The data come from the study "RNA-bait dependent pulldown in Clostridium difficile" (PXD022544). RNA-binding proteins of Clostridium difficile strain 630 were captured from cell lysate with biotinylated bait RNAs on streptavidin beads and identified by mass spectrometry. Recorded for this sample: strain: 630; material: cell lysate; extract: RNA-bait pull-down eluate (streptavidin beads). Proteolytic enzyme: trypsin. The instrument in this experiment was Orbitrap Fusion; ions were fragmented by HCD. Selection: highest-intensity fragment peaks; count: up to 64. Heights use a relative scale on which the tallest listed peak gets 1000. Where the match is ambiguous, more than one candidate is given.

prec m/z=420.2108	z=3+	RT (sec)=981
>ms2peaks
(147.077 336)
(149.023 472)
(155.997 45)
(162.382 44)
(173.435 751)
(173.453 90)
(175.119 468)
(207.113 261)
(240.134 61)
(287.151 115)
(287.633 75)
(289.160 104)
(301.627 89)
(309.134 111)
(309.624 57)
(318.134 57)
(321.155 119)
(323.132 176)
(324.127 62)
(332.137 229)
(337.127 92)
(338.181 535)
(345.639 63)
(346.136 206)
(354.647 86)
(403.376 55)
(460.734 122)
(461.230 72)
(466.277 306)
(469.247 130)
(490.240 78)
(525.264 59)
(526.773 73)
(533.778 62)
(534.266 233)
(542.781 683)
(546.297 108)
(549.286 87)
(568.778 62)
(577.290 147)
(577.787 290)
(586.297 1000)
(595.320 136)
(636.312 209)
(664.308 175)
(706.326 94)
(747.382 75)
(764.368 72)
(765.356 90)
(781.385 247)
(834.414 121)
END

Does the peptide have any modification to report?
Negative.

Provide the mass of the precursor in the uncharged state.
Applying (m/z − 1.00728) × 3 yields 1257.611 Da.

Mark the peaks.
y1 175.119
y2 338.181
y3 466.277
y4 595.320
y6 781.385
y7++ 469.247
y8++ 542.781
y9++ 586.297
b6 664.308
b8++ 461.230
y2-NH3 321.155
y4-H2O++ 289.160
y7-NH3++ 460.734
y8-H2O++ 533.778
y8-NH3++ 534.266
y9-H2O++ 577.290
y9-NH3++ 577.787
a2 147.077
a6 636.312
int FRGE 490.240

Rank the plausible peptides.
{"SSFRGEEKYR": "99%"}

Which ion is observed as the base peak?
Ion: y9++. m/z: 586.297. Corresponds to the last 9 residues (SFRGEEKYR), charge 2+.

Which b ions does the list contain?
b6 and b8.

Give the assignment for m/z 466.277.
The ion y3 accounts for m/z 466.277: the last 3 residues (KYR), charge 1+.

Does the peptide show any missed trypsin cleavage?
2, on the C-terminal side of R4 and K8.